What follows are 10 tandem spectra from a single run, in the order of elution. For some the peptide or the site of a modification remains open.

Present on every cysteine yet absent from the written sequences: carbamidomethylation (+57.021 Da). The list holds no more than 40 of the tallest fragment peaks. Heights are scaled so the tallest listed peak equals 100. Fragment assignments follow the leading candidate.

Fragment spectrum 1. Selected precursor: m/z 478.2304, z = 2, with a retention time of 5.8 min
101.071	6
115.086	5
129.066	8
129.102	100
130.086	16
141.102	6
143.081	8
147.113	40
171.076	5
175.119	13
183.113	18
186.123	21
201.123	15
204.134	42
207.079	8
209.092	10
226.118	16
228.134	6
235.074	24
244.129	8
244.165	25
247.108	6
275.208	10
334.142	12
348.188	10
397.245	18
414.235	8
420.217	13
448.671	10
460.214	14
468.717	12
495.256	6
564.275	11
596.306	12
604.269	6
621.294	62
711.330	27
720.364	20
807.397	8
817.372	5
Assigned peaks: y1 = 147.11, y2 = 204.13, y4 = 348.19, y5 = 495.26, y6 = 596.31, y7 = 711.33, y8++ = 420.22, b2 = 244.13, y1-H2O = 129.10, y1-NH3 = 130.09, y2-H2O = 186.12, b2-H2O = 226.12
Leading candidate: DKDTFGSGK with an M+1 precursor
How sure: confident
Close rivals: nothing close
Intensity explained: 46%

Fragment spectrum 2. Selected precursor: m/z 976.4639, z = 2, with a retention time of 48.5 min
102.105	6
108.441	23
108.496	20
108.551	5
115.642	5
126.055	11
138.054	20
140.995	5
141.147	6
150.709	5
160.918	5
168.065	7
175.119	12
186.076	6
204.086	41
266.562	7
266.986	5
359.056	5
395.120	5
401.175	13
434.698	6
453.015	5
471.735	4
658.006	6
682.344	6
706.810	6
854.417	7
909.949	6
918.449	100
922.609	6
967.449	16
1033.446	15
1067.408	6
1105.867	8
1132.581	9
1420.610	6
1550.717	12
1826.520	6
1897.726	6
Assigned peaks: y1 = 175.12, y14 = 1550.72, b3 = 401.18, b8 = 918.45, b9 = 1033.45, y16-NH3++ = 909.95, precursor-NH3++ = 967.45
Leading candidate: DERPTYVGDSQNLATER with an M+1 precursor
How sure: likely
Close rivals: nothing close

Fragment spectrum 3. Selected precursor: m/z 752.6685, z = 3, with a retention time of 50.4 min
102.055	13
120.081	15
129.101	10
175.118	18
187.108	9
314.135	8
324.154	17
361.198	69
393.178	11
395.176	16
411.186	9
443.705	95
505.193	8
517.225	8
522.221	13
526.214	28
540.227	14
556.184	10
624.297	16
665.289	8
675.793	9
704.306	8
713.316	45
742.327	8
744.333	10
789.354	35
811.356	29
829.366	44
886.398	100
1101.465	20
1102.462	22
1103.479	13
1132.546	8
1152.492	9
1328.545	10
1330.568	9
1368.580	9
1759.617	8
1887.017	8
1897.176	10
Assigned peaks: y1 = 175.12, y2 = 361.20, y6 = 789.35, y6++ = 395.18, y7 = 886.40, y7++ = 443.71, y9 = 1102.46, y12++ = 713.32, b5 = 517.23, b8 = 742.33, b9 = 829.37, b14 = 1368.58, y12-H2O++ = 704.31, b9-H2O = 811.36, b14-H2O++ = 675.79, int. PES = 314.14, int. PPE = 324.15, int. SPPE = 411.19, int. PPESD = 526.21, int. PPESE = 540.23, Imm-E = 102.06
Leading candidate: KDADSPGASPPESEPPESDWR with an M+2 precursor
How sure: probable
Close rivals: nothing close
Intensity explained: 75% | Protein's organism: Marchantia polymorpha

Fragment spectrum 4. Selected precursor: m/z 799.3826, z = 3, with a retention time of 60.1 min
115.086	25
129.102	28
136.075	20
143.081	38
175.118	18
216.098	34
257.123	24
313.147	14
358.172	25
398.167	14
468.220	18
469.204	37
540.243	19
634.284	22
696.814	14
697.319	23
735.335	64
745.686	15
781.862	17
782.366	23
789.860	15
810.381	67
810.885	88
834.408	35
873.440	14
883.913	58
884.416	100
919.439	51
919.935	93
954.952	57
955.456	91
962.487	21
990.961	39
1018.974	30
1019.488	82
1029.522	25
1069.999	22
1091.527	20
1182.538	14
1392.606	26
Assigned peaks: y1 = 175.12, y8 = 634.28, y9 = 735.34, y10 = 834.41, y11 = 962.49, y12 = 1091.53, y15++ = 696.81, y17++ = 781.86, y18++ = 810.38, y19++ = 883.91, y20++ = 919.44, y21++ = 954.95, y23++ = 1018.97, b2 = 143.08, b3 = 257.12, b4 = 358.17, b5-NH3 = 398.17, b6-H2O = 468.22, b6-NH3 = 469.20, b7-NH3 = 540.24, a2 = 115.09, int. NT = 216.10, y15++ isotope = 697.32, y17++ isotope = 782.37, y18++ isotope = 810.89, y19++ isotope = 884.42, y20++ isotope = 919.94, y21++ isotope = 955.46
Leading candidate: AANTGAAAFGGIADDEKVTGGGGSSGR with an M+2 precursor
How sure: confident
Close rivals: nothing close
Intensity explained: 78%

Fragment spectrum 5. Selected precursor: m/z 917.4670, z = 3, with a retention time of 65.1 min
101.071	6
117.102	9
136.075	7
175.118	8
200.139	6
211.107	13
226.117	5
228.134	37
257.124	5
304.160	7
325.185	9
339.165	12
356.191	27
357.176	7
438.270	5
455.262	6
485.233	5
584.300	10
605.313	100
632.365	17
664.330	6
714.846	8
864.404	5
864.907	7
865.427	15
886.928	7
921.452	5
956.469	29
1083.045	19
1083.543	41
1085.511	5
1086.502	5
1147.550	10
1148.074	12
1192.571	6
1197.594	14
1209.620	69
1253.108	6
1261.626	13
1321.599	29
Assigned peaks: y1 = 175.12, y2 = 304.16, y10 = 1209.62, y10++ = 605.31, y16++ = 864.40, y20++ = 1083.05, b2 = 228.13, b3 = 356.19, b4 = 455.26, b5 = 584.30, b2-NH3 = 211.11, b3-NH3 = 339.17, b6-NH3 = 664.33, a2 = 200.14, int. PQ = 226.12, int. QQ = 257.12, int. PQV = 325.19, int. QVE = 357.18, int. PQVI = 438.27, int. QQVE = 485.23, Imm-Q = 101.07, y16++ isotope = 864.91, y20++ isotope = 1083.54
Leading candidate: VQQVEPQVISAGTSDPPPRTDIEER with an M+2 precursor
How sure: possible
Close rivals: VQQVEPQ[+0.9840]VISAGTSDPPPRTDIEER with an M+1 precursor (possible)
Protein's organism: Marchantia polymorpha

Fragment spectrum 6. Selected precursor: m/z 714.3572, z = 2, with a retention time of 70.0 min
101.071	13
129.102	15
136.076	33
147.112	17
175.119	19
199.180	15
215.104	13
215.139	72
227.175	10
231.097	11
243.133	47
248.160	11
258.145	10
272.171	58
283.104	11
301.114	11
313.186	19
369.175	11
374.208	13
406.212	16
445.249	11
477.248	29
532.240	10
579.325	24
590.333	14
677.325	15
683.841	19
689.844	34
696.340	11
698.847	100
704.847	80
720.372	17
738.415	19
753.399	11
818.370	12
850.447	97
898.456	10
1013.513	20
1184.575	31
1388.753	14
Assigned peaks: y1 = 147.11, y3 = 406.21, y4 = 477.25, y5 = 590.33, y6 = 753.40, y7 = 850.45, y8 = 1013.51, y10 = 1184.58, b2 = 243.13, y1-H2O = 129.10, y2-NH3 = 258.15, a2 = 215.14, precursor-H2O++ = 704.85, int. EGN-H2O = 283.10, int. EGN = 301.11, int. PYL = 374.21, Imm-Q = 101.07, Imm-Y = 136.08
Leading candidate: LEGNYPYLAMQK with an M+1 precursor
How sure: confident
Close rivals: nothing close
Intensity explained: 54%

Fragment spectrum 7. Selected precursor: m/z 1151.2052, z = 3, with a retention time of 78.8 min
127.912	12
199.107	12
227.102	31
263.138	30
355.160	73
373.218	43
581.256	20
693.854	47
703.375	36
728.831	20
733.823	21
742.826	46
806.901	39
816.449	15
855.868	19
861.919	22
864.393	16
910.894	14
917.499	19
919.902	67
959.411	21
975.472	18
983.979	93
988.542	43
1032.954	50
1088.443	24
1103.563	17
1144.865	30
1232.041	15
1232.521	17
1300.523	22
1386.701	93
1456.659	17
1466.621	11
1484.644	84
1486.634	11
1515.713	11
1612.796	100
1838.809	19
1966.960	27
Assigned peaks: y3 = 373.22, y7 = 703.38, y8 = 816.45, y9 = 917.50, y10 = 988.54, y11 = 1103.56, y13 = 1386.70, y13++ = 693.85, y15 = 1612.80, y15++ = 806.90, y18 = 1966.96, y18++ = 983.98, b8 = 959.41, b9 = 1088.44, b11 = 1300.52, b13 = 1484.64, b13++ = 742.83, b15++ = 855.87, b16 = 1838.81, b16++ = 919.90, b18++ = 1032.95, b21++ = 1232.04, y16-H2O++ = 861.92, y18-NH3++ = 975.47, b13-H2O = 1466.62, b13-H2O++ = 733.82, b16-H2O++ = 910.89, a13 = 1456.66, precursor-H2O+++ = 1144.87, int. PT = 199.11, int. EP = 227.10, int. PEQ = 355.16, int. PEQPE = 581.26
Leading candidate: EADEDRKDEPDALPEQPEPWDATLGSSVPTR with an M+1 precursor
How sure: probable
Close rivals: nothing close
Intensity explained: 91%

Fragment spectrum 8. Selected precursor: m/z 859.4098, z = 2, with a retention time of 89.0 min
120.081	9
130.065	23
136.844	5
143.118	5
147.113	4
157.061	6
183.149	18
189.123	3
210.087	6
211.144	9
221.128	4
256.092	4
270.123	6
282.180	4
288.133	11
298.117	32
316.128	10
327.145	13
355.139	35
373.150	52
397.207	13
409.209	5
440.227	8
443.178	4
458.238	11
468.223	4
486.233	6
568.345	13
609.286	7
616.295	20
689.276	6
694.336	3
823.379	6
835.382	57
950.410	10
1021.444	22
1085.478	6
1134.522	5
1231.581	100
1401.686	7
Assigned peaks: y1 = 147.11, y3 = 409.21, y5 = 609.29, y7 = 835.38, y8 = 950.41, y9 = 1021.44, y10 = 1134.52, y11 = 1231.58, y11++ = 616.30, y13 = 1401.69, b2 = 316.13, b3 = 373.15, b4 = 486.23, b2-H2O = 298.12, b3-H2O = 355.14, b4-H2O = 468.22, a2 = 288.13, a4 = 458.24, int. LP-CO = 183.15, int. LP = 211.14, int. PIA = 282.18, int. PIAD = 397.21, int. PEAEFD = 689.28, Imm-F = 120.08
Leading candidate: EWGLPIADPEAEFDK with an M+1 precursor
How sure: confident
Close rivals: nothing close
Intensity explained: 80% | Protein's organism: Marchantia polymorpha

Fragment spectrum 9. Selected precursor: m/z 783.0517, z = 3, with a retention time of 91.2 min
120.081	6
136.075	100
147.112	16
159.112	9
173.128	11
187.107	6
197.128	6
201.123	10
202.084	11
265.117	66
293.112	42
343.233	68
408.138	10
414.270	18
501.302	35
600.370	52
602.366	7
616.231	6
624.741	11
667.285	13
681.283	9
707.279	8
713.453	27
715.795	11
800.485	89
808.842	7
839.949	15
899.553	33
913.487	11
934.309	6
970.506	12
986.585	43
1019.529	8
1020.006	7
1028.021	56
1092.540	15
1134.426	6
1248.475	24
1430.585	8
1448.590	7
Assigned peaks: y1 = 147.11, y3 = 343.23, y4 = 414.27, y5 = 501.30, y6 = 600.37, y7 = 713.45, y8 = 800.49, y9 = 899.55, y10 = 986.59, y16++ = 839.95, y17++ = 913.49, y18++ = 970.51, y19++ = 1028.02, y20++ = 1092.54, b2 = 293.11, b3 = 408.14, b7 = 934.31, b9 = 1134.43, b10 = 1248.48, b12 = 1448.59, b12-H2O = 1430.59, a2 = 265.12, int. SV-CO = 159.11, int. LS-CO = 173.13, int. SV = 187.11, int. PV = 197.13, int. LS = 201.12, int. SN = 202.08, Imm-F = 120.08, Imm-Y = 136.08
Leading candidate: YEDNFDQLSNLSVSIVSAPVK and a sodium ion in place of a proton (+21.982 Da), position not fixed by the fragments
How sure: probable
Close rivals: nothing close

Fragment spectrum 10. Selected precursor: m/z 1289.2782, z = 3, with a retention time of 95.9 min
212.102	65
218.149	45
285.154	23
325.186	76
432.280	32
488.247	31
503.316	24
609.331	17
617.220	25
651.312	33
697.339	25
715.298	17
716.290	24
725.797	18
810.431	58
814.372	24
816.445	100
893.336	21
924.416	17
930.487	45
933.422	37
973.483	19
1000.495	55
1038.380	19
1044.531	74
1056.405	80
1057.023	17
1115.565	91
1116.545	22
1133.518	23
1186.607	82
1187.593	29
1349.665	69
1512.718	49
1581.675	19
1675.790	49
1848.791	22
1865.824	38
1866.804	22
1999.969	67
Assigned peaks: y2 = 218.15, y4 = 432.28, y5 = 503.32, y8 = 816.45, y9 = 930.49, y10 = 1044.53, y11 = 1115.57, y12 = 1186.61, y13 = 1349.67, y14 = 1512.72, y15 = 1675.79, y18 = 1999.97, y18++ = 1000.50, y19++ = 1057.02, b3 = 285.15, b8 = 893.34, b9 = 1056.41, b14 = 1581.68, b17 = 1865.82, b6-NH3 = 617.22, b7-H2O = 715.30, b7-NH3 = 716.29, b17-NH3 = 1848.79, int. PN = 212.10, int. NIP = 325.19, int. PNIY = 488.25, int. PNIYY = 651.31, int. PNIYYY = 814.37
Leading candidate: QVGM[+15.9949]SDVCYPDSLIGNIPNIYYYAANNPSEATIAK with an M+1 precursor
How sure: confident
Close rivals: nothing close
Intensity explained: 81% | Protein's organism: Marchantia polymorpha

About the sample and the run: Species of origin: Marchantia polymorpha. Sample details: run type: fraction series; material: thallus with rhizoids; pooled conditions: Tak-1, Tak-2, Mpfer-1, Mpmri-1; extract: strong cation exchange fractionation; fraction: SCX fraction 5. For digestion, trypsin was used. Instrument: Q Exactive Plus, HCD.